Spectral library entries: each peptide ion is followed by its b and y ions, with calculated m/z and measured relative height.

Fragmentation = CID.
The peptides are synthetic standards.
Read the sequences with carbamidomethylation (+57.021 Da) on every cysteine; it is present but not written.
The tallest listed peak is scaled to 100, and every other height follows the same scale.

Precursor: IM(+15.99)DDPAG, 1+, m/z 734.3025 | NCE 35
244.129	8	y3
261.127	9	b2
359.156	2	y4
376.154	3	b3
474.183	5	y5
491.181	100	b4
588.233	6	b5
621.218	1	y6
659.271	51	b6

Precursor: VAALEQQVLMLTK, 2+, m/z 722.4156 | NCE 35
242.150	11	b3
248.160	19	y2
352.722	5	y6^2+
355.234	11	b4
361.245	41	y3
416.752	2	y7^2+
484.277	18	b5
492.285	100	y4
545.302	5	y9^2+
601.844	12	y10^2+
605.369	47	y5
612.335	12	b6
637.363	43	y11^2+
672.881	12	y12^2+
704.438	42	y6
740.394	13	b7
832.496	29	y7
839.462	32	b8
952.546	71	b9
960.555	65	y8
1083.587	49	b10
1089.597	71	y9
1196.671	38	b11
1202.681	25	y10
1273.718	15	y11
1297.718	22	b12

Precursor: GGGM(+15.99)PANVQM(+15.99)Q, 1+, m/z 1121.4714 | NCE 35
422.170	5	y3
601.240	3	b7
635.282	13	y5
700.308	19	b8
803.372	100	y7
828.367	13	b9
950.407	5	y8
975.402	25	b10
1007.428	7	y9
1064.450	2	y10

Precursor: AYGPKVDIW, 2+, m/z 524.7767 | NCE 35
205.097	39	y1
235.108	8	b2
292.129	3	b3
318.181	4	y2
407.727	3	y7^2+
422.732	4	b8^2+
489.258	2	y8^2+
517.277	2	b5
616.345	2	b6
731.372	5	b7
757.424	4	y6
814.446	26	y7
844.456	100	b8

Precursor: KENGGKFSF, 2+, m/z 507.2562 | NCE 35
166.086	28	y1
253.118	51	y2
258.145	9	b2
372.188	30	b3
378.687	5	y7^2+
381.201	9	b7^2+
400.187	12	y3
424.717	100	b8^2+
429.209	14	b4
443.209	5	y8^2+
486.231	16	b5
528.282	5	y4
585.303	14	y5
614.326	49	b6
642.325	26	y6
756.367	72	y7
761.394	35	b7
848.426	19	b8
885.410	74	y8

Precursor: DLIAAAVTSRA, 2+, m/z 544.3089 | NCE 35
229.118	2	b2
246.156	3	y2
333.188	7	y3
342.202	2	b3
413.239	4	b4
430.253	2	y9^2+
434.236	13	y4
484.277	6	b5
486.795	6	y10^2+
499.785	100	b10^2+
533.304	8	y5
555.314	5	b6
604.341	8	y6
654.382	9	b7
675.378	6	y7
746.416	5	y8
755.430	6	b8
842.462	3	b9
859.500	2	y9

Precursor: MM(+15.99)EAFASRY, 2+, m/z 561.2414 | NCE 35
182.081	3	y1
279.083	31	b2
338.182	9	y2
408.126	24	b3
425.214	25	y3
470.704	72	b8^2+
479.163	36	b4
496.251	71	y4
626.231	14	b5
643.320	63	y5
697.268	9	b6
714.357	36	y6
784.300	3	b7
843.400	100	y7
940.402	4	b8
990.435	5	y8

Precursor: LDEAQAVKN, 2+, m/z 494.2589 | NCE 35
229.118	20	b2
261.156	58	y2
315.682	2	y6^2+
358.161	9	b3
360.224	14	y3
380.203	2	y7^2+
428.232	5	b8^2+
429.198	11	b4
431.261	22	y4
437.717	2	y8^2+
557.257	12	b5
559.320	15	y5
628.294	14	b6
630.357	20	y6
727.362	100	b7
759.400	36	y7
855.457	41	b8
874.427	9	y8

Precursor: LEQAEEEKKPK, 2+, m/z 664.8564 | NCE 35
243.134	7	b2
244.166	27	y2
371.193	20	b3
372.261	13	y3
442.230	7	b4
500.355	20	y4
543.793	53	y9^2+
591.804	13	b10^2+
629.398	20	y5
700.315	7	b6
758.441	20	y6
829.357	40	b7
887.483	13	y7
957.452	20	b8
958.520	33	y8
1085.547	100	b9
1086.579	73	y9

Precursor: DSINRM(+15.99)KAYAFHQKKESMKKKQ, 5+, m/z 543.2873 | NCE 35
203.066	1	b2
275.171	2	y2
375.221	7	y6^2+
403.266	2	y3
421.580	1	y10^3+
431.216	2	b7^2+
467.266	10	y11^3+
484.235	3	b12^3+
516.289	7	y12^3+
526.921	23	b13^3+
531.361	100	y4
567.837	5	y9^2+
569.619	4	b14^3+
586.294	3	b5
594.322	5	y14^3+
612.318	14	b15^3+
618.001	19	y15^3+
631.866	6	y10^2+
655.332	4	b16^3+
657.319	4	b11^2+
660.700	5	y16^3+
662.402	3	y5
684.342	2	b17^3+
700.396	6	y11^2+
709.712	1	y17^3+
725.848	10	b12^2+
728.023	2	b18^3+
733.330	4	b6
749.434	2	y6
770.721	2	b19^3+
773.930	1	y12^2+
789.878	2	b13^2+
809.448	1	y13^2+
813.419	5	b20^3+
853.925	2	b14^2+

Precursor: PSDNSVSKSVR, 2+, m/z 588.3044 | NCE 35
175.119	6	y1
185.092	4	b2
274.187	5	y2
300.119	25	b3
338.211	1	y6^2+
361.219	39	y3
381.727	4	y7^2+
414.162	21	b4
438.749	57	y8^2+
451.714	2	b9^2+
489.314	19	y4
496.262	70	y9^2+
501.194	9	b5
539.778	93	y10^2+
576.346	100	y5
600.262	3	b6
675.415	40	y6
687.294	3	b7
762.447	36	y7
815.389	13	b8
876.490	48	y8
902.421	2	b9
991.517	21	y9
1001.490	14	b10
1078.549	15	y10

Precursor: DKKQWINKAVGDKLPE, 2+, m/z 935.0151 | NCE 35
358.197	2	y3
414.727	3	y8^2+
486.292	4	y4
500.283	2	b4
606.348	1	b10^2+
634.859	1	b11^2+
658.341	3	y6
686.362	2	b5
692.373	4	b12^2+
756.420	10	b13^2+
757.409	2	y7
799.446	7	b6
813.454	100	y14^2+
828.446	3	y8
861.489	19	b15^2+
877.502	20	y15^2+
913.489	4	b7
956.541	2	y9
1041.584	3	b8
1070.584	4	y10
1112.621	2	b9
1183.668	3	y11
1211.690	9	b10
1268.711	2	b11
1369.747	3	y12
1383.738	8	b12
1497.806	2	y13
1511.833	3	b13
1624.917	5	b14
1625.901	3	y14

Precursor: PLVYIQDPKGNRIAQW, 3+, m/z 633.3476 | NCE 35
211.144	6	b2
310.213	4	b3
473.276	3	b4
486.772	1	y8^2+
517.277	1	y4
535.299	56	y9^2+
586.360	3	b5
656.841	4	y11^2+
713.383	10	y12^2+
714.419	4	b6
783.444	1	b14^2+
787.421	2	y6
794.915	45	y13^2+
829.445	24	b7
844.442	100	y7
847.473	3	b15^2+
900.991	15	y15^2+
1069.590	6	y9

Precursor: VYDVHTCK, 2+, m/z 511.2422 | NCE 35
263.139	16	b2
273.129	2	y4^2+
307.143	8	y2
322.663	2	y5^2+
378.166	26	b3
380.176	19	y6^2+
408.191	25	y3
461.708	31	y7^2+
477.234	6	b4
545.250	29	y4
614.293	17	b5
644.318	25	y5
715.341	8	b6
759.345	100	y6
875.372	5	b7
922.409	11	y7